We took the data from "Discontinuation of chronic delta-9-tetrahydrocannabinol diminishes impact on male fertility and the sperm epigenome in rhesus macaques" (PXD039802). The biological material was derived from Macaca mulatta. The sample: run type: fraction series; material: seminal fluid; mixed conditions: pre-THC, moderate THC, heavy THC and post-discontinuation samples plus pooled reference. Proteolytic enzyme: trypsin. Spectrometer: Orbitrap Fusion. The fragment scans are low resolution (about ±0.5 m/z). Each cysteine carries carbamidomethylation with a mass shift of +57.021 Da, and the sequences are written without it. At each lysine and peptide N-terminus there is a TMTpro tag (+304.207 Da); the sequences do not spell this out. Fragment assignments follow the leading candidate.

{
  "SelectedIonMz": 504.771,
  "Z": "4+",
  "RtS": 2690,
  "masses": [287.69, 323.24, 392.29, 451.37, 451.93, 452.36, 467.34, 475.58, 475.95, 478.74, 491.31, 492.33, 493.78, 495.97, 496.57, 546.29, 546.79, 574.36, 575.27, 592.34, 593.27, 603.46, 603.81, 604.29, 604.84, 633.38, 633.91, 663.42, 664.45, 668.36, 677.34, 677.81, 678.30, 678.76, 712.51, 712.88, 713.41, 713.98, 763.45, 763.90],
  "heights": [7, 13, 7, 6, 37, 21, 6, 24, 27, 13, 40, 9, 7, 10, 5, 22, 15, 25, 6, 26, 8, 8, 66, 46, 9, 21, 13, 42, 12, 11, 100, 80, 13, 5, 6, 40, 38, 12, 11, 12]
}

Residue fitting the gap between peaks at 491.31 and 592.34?
The interval measures 101.03 and matches threonine (T), residue mass 101.05.

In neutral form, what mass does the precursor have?
2015.055 Da, which is the difference m/z − 1.00728 multiplied by 4.

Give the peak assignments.
451.37 (y1+), 467.34 (y5++), 546.29 (y7++), 603.81 (y8++), 677.34 (y9++), 451.93 (y9+++), 712.88 (y10++), 763.45 (y11++), 392.29 (b1+), 491.31 (b2+), 592.34 (b3+), 663.42 (b4+), 493.78 (y6-H2O++), 574.36 (b3-H2O+), 668.36 (b10++ or y9-H2O++), 492.33 (b2+ isotope), 575.27 (b3-H2O+ isotope), 593.27 (b3+ isotope), 664.45 (b4+ isotope)

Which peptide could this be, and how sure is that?
SVTAFDSAHDTEK
Est. probability: 99%

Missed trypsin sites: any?
Missed sites: 0.